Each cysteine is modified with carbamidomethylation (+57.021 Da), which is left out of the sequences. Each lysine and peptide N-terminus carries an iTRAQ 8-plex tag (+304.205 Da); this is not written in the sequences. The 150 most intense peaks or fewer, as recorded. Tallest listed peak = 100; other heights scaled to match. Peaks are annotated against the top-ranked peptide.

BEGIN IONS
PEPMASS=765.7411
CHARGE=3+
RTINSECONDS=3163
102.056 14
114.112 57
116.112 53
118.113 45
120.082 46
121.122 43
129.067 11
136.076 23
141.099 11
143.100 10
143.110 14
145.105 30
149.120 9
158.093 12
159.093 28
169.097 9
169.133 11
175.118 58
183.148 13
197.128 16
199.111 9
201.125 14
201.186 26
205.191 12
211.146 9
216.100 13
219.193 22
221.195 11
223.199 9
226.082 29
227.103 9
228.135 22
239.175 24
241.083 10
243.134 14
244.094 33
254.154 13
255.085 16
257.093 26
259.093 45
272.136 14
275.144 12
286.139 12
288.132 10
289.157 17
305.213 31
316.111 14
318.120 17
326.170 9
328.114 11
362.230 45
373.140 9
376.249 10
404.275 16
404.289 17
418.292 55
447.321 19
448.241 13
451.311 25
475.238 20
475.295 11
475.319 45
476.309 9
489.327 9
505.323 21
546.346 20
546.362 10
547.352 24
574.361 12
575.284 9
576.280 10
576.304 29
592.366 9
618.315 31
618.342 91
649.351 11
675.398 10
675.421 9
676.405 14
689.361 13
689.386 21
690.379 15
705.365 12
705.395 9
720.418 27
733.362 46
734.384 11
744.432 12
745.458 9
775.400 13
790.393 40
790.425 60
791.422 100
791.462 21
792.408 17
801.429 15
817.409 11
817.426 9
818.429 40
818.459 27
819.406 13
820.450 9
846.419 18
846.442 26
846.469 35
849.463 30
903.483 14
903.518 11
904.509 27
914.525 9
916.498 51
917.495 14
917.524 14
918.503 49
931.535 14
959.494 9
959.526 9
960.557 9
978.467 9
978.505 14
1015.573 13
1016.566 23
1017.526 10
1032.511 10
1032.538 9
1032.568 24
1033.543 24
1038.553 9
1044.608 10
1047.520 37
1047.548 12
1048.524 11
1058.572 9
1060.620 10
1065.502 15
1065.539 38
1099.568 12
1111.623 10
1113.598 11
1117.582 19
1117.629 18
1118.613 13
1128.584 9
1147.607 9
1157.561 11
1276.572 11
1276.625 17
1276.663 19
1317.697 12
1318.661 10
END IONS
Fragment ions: y1 175.118 | y3 448.241 | y5 618.342 | y6 733.362 | y7 846.442 | y8 959.526 | y10 1117.582 | y12 1317.697 | b1 418.292 | b2 505.323 | b3 592.366 | b4 720.418 | b5 849.463 | b6 978.505 | b7 1065.539 | y1-17 158.093 | y2-17 318.120 | y10-18 1099.568 | b3-18 574.361 | b7-18 1047.520 | b10-18 1318.661 | internal-LDG 286.139 | imm(E) 102.056 | whole tag 305.213 | reporter 114.112 | reporter 116.112 | reporter 118.113 | reporter 121.122 | b7-18+i 1048.524
First choice: LSSQEESIGTLLDGIICR (confidence 0.99)
Formula: C90[13C]7H167N26[15N]O34S; Monoisotopic mass: 2294.2095 Da; Matched intensity: 28%; Bond coverage: 14 of 17; Protein: TP53RK binding protein (TPRKB, A0ABI7XEZ8)

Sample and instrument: The sample analysed here came from Felis catus. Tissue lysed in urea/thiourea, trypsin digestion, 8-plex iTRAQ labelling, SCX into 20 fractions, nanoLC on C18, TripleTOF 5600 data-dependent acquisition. Experimental condition: time: 7 days post-infection. Protease: trypsin. Acquisition was done on TripleTOF 5600.